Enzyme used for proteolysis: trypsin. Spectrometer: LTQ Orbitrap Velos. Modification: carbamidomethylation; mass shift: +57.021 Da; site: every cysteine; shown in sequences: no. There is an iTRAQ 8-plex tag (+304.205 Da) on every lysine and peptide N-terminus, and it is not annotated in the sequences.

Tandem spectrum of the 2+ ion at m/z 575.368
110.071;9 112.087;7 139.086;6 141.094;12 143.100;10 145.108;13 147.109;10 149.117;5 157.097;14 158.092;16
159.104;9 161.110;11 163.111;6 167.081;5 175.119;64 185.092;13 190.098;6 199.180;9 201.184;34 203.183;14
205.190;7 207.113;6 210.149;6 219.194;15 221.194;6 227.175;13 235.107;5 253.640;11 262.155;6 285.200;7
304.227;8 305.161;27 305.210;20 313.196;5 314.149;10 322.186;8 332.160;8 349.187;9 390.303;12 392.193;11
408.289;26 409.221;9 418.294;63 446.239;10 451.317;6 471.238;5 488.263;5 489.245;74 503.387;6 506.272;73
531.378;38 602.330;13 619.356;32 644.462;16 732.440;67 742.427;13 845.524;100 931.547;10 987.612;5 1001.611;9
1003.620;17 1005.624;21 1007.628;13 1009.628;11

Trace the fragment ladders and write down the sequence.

Precursor at m/z 575.368 and 2+, hence neutral mass 1148.721 Da.

y ions in order from the C-terminus, measured from water plus a proton (19.018):
y1 175.119: +156.101 = R
y2 322.186: +147.067 = F
y3 409.221: +87.035 = S
y4 506.272: +97.051 = P
y5 619.356: +113.084 = L/I
y6 732.440: +113.084 = L/I
From the final y ion to the full peptide (MH+): 417.29 = L/I with the terminal +304.21

b ladder from the N-terminus, baseline proton = 1.007:
b1 418.294: +417.287 = L/I with the terminal +304.21
b2 531.378: +113.084 = L/I
b3 644.462: +113.084 = L/I

Assigned peptide ILLPSFR, theoretical mass 1148.722 Da. The ladders do not distinguish L from I.

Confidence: very strong
Marked peaks: 112.087 [imm R-NH3] | 157.097 [int(PS-CO)] | 158.092 [y1-NH3] | 167.081 [int(PS-H2O)] | 175.119 [y1] | 185.092 [int(PS)] | 199.180 [int(LL-CO)] | 207.113 [int(SF-CO)] | 227.175 [int(LL)] | 235.107 [int(SF)] | 253.640 [y4²⁺] | 305.161 [y2-NH3] | 305.210 [cleaved tag] | 314.149 [int(PSF-H2O)] | 322.186 [y2] | 332.160 [int(PSF)] | 390.303 [a1] | 392.193 [y3-NH3] | 409.221 [y3] | 418.294 [b1] | 488.263 [y4-H2O] | 489.245 [y4-NH3] | 503.387 [a2] | 506.272 [y4] | 531.378 [b2] | 602.330 [y5-NH3] | 619.356 [y5] | 644.462 [b3] | 732.440 [y6]